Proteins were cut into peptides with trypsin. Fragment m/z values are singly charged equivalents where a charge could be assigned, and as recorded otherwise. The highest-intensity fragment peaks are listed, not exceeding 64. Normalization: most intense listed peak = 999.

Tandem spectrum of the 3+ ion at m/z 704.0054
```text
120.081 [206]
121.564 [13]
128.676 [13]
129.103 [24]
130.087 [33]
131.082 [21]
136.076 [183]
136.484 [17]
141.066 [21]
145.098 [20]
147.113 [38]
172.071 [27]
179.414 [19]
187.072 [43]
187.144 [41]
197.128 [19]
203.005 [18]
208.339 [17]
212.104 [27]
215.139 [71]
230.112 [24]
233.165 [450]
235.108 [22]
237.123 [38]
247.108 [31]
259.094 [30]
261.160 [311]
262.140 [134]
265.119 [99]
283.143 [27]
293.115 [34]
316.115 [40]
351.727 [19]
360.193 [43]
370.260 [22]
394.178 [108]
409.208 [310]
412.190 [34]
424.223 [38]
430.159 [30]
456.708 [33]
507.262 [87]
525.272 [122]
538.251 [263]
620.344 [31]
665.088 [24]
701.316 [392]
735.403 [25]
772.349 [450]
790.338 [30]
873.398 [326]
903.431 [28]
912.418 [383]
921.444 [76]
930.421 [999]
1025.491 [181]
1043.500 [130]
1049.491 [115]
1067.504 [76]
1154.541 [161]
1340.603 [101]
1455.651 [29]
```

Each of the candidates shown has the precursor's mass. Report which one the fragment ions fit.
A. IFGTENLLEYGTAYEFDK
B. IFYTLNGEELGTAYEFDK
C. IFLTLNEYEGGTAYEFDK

IFYTLNGEELGTAYEFDK (B). b and y ions matched in the spectrum: 9 for A, 13 for B and 9 for C.

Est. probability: 99%
Fragment matches: {"imm(F)": 120.081, "y1-H2O": 129.103, "y1-NH3": 130.087, "imm(Y)": 136.076, "y1": 147.113, "int NG": 172.071, "int GE": 187.072, "int TL-CO": 187.144, "int TL-H2O": 197.128, "int GTA-H2O": 212.104, "int TL": 215.139, "int GTA": 230.112, "a2": 233.165, "int AY": 235.108, "int YT-CO": 237.123, "int YT-H2O": 247.108, "int EE": 259.094, "b2": 261.160, "y2": 262.140, "int YT": 265.119, "int YE": 293.115, "int GEE": 316.115, "y3": 409.208, "b3": 424.223, "int NGEE": 430.159, "y8-H2O^2": 456.708, "b4-H2O": 507.262, "b4": 525.272, "y4": 538.251, "b5-H2O": 620.344, "y5": 701.316, "y6": 772.349, "y7": 873.398, "y8-H2O": 912.418, "b8-NH3": 921.444, "y8": 930.421, "y9-H2O": 1025.491, "y9": 1043.500, "b9-H2O": 1049.491, "b9": 1067.504, "y10-H2O": 1154.541, "y12-H2O": 1340.603}